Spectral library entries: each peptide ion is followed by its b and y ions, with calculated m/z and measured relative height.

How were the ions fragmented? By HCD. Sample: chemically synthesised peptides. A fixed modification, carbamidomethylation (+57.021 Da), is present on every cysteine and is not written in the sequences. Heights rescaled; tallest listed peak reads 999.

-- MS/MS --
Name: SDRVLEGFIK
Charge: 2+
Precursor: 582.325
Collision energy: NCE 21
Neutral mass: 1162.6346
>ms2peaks
147.11 (Intensität 614) <y1+>
260.20 (Intensität 273) <y2+>
359.17 (Intensität 76) <b3+>
452.73 (Intensität 158) <b8++>
464.29 (Intensität 378) <y4+>
481.30 (Intensität 999) <y8++>
509.27 (Intensität 77) <b9++>
571.32 (Intensität 34) <b5+>
593.33 (Intensität 59) <y5+>
700.36 (Intensität 378) <b6+>
757.38 (Intensität 88) <b7+>
904.45 (Intensität 448) <b8+>
1017.54 (Intensität 598) <b9+>

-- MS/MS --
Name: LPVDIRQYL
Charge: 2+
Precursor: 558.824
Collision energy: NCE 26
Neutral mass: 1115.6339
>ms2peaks
132.10 (Intensität 16) <y1+>
211.14 (Intensität 104) <b2+>
295.17 (Intensität 19) <y2+>
310.21 (Intensität 31) <b3+>
411.75 (Intensität 15) <b7++>
425.24 (Intensität 32) <b4+>
453.76 (Intensität 12) <y7++>
493.28 (Intensität 73) <b8++>
502.28 (Intensität 999) <y8++>
538.32 (Intensität 14) <b5+>
579.32 (Intensität 52) <y4+>
692.41 (Intensität 99) <y5+>
694.42 (Intensität 8) <b6+>
807.44 (Intensität 237) <y6+>
822.48 (Intensität 18) <b7+>
906.50 (Intensität 235) <y7+>
985.55 (Intensität 14) <b8+>
1003.56 (Intensität 145) <y8+>

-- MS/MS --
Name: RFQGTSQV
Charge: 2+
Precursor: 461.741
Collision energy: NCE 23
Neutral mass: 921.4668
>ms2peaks
118.09 (Intensität 380) <y1+>
245.13 (Intensität 7) <b4++>
246.14 (Intensität 152) <y2+>
295.66 (Intensität 232) <b5++>
304.18 (Intensität 83) <b2+>
333.18 (Intensität 97) <y3+>
339.17 (Intensität 41) <b6++>
403.20 (Intensität 64) <b7++>
432.24 (Intensität 329) <b3+>
434.22 (Intensität 11) <y4+>
489.26 (Intensität 165) <b4+>
491.25 (Intensität 26) <y5+>
590.30 (Intensität 999) <b5+>
619.30 (Intensität 18) <y6+>
677.34 (Intensität 692) <b6+>
805.40 (Intensität 971) <b7+>